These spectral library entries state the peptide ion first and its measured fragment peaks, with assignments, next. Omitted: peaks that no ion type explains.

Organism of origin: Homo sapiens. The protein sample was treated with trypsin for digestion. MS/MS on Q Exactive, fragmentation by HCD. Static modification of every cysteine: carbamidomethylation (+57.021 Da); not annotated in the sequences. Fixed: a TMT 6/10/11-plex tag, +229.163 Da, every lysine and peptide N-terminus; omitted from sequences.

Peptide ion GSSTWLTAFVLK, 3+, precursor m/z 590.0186
120.081 / 30 Imm-F
145.097 / 2 internal TA-CO
159.092 / 42 Imm-W
173.092 / 2 internal TA
191.118 / 5 internal AF-CO
197.129 / 15 internal LT-H2O
215.139 / 3 internal LT
219.113 / 5 internal AF
219.149 / 12 internal FV-CO
230.170 / 24 cleaved tag
247.145 / 2 internal FV
287.191 / 1 b1
320.160 / 2 internal TAF
346.228 / 1 a2
374.225 / 5 b2
376.276 / 84 y1
433.258 / 2 a3
443.244 / 2 b3-H2O
461.256 / 13 b3
489.360 / 100 y2
534.308 / 19 a4
544.293 / 25 b4-H2O
562.304 / 83 b4
720.389 / 24 a5
730.374 / 9 b5-H2O
735.497 / 29 y4
748.383 / 84 b5
806.532 / 11 y5
833.473 / 2 a6
861.467 / 19 b6
907.584 / 7 y6
944.507 / 14 b7-H2O
962.514 / 10 b7
1015.542 / 5 b8-H2O
1033.553 / 11 b8
Estimated probability: 99%

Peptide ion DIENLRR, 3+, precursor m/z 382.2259
157.109 / 2 y1-H2O
158.092 / 9 y1-NH3
175.119 / 65 y1
214.142 / 1 y3-NH3 2+
215.139 / 4 internal IE-CO
222.656 / 7 y3 2+
230.170 / 17 cleaved tag
243.134 / 4 internal IE
271.164 / 8 y4-NH3 2+
279.677 / 28 y4 2+
314.194 / 14 y2-NH3
331.220 / 3 y2
339.166 / 2 internal IEN-H2O
344.197 / 3 y5 2+
345.197 / 100 b1
357.174 / 2 internal IEN
376.553 / 1 precursor-NH3 3+
384.238 / 1 internal NLR
392.227 / 3 y6-NH3 2+
400.740 / 46 y6 2+
427.279 / 12 y3-NH3
430.286 / 27 a2
440.276 / 2 b2-H2O
458.282 / 50 b2
513.276 / 2 internal ENLR
541.321 / 27 y4-NH3
558.347 / 2 y4
559.330 / 7 a3
587.324 / 22 b3
670.364 / 19 y5-NH3
673.370 / 3 a4
701.364 / 14 b4
783.447 / 3 y6-NH3
Estimated probability: 99%